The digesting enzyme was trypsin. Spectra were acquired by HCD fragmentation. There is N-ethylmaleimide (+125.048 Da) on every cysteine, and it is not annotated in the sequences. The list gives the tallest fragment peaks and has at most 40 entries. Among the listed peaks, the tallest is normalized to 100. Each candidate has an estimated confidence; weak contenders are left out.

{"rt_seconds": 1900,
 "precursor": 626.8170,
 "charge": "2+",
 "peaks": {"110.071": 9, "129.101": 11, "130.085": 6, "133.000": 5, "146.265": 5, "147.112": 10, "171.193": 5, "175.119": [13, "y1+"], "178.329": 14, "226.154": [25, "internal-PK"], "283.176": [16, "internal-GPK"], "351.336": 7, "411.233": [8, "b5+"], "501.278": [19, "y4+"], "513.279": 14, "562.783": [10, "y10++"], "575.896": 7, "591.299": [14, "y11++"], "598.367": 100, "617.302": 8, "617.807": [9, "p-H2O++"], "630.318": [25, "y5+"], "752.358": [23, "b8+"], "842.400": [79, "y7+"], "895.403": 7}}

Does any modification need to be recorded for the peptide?
Modifications to report: none.

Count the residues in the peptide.
Peptide length = 12 residues.

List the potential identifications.
AGGPKPDEPTQR [0.99]